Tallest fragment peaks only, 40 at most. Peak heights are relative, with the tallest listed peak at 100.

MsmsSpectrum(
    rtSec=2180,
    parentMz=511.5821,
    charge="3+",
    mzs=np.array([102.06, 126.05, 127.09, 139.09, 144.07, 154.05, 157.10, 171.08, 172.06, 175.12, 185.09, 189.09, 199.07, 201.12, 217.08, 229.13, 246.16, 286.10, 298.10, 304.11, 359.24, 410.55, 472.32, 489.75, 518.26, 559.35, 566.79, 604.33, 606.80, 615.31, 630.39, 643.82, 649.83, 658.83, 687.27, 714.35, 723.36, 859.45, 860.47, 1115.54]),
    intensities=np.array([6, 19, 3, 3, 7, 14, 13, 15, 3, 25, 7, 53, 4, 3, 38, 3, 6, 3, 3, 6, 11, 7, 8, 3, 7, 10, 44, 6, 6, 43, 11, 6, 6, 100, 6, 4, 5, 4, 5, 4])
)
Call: SESPPGPGGDASLLAR, carrying a sodium ion in place of a proton (+21.982 Da) at an undetermined site
Posterior probability: 0.90
Protein: Extracellular serine/threonine protein kinase FAM20C (FAM20C, Q8IXL6) | Residues: 148-163 | Organism: Homo sapiens | Neutral mass: 1531.724 Da
Identified fragments: 658.83 [y14++]; 189.09 [a2+]; 566.79 [y12++]; 615.31 [y13++]; 217.08 [b2+]; 175.12 [y1+]; 157.10 [internal SP-CO]; 359.24 [y3+]; 630.39 [y6+]; 559.35 [y5+]; 472.32 [y4+]; 410.55 [y13+++]; 518.26 [y11++]; 185.09 [internal SP]; 606.80 [y13-NH3++]; 246.16 [y2+]; 304.11 [b3+]; 102.06 [immonium E]; 649.83 [y14-H2O++]; 723.36 [y15++]; 1115.54 [y12-NH3+]; 199.07 [b2-H2O+]; 714.35 [y15-H2O++]; 229.13 [y2-NH3+]; 286.10 [b3-H2O+]; 489.75 [y10++]; 201.12 [internal SL]

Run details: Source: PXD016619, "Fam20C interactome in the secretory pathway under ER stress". Sampled organism(s): Homo sapiens. The sample: strain: HepG2; material: cells; genotype: FLAG-tagged Fam20C overexpression; extract: anti-FLAG immunoprecipitation, in-gel digest. The protein sample was treated with trypsin for digestion. Spectra from Q Exactive, fragmentation method HCD.